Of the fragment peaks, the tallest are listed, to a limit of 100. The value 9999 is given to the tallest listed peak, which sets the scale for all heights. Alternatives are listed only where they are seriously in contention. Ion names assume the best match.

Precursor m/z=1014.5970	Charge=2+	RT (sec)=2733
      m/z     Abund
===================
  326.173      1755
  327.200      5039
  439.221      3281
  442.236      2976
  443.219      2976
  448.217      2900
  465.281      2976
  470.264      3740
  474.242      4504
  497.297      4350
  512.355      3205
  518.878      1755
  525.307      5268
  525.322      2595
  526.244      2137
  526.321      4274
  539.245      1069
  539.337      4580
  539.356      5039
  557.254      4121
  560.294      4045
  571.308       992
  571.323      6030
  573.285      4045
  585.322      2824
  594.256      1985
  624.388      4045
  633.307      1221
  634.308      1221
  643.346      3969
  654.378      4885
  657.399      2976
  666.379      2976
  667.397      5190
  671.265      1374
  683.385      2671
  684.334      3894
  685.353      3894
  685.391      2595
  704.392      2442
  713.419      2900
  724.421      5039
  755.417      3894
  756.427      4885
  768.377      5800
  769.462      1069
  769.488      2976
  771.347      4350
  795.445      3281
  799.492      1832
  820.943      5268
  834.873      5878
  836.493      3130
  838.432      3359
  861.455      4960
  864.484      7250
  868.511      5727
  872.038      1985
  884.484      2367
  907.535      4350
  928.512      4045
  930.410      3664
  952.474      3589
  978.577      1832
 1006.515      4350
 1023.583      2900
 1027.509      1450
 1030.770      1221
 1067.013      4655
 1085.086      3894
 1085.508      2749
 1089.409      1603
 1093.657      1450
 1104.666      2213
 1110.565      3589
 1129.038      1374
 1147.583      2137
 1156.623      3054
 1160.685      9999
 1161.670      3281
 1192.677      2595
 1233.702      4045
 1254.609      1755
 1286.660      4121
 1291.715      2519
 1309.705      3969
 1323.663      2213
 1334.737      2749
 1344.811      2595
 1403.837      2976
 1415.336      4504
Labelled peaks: 525.307 y5, 836.493 y8 +LPT, 907.535 y9 +A, 1160.685 y12 +GPV, 1344.811 y14 +IA, 470.264 b5, 571.308 b6 +T, 868.511 b9 +LIA, 1192.677 b13, 666.379 b7-H2O
Likeliest peptide: LGAEVTLIAGPVALPTPPGVR [0.90]
Elemental formula: C93H158N24O26
Theoretical neutral mass: 2027.1779 Da
Cleavages seen: 7 of 20
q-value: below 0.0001
Protein's organism: Caulobacter vibrioides
Residues whose order the peaks leave open: L1-V5, I8-A9, G10-V12, L14-T16, P17-R21

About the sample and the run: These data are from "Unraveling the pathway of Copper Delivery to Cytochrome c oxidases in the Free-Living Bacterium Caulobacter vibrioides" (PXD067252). The sample under study is from Caulobacter vibrioides NA1000. The sample: strain: NA1000; material: whole cells. Proteins were subjected to digestion with trypsin. Spectrometer: timsTOF Pro.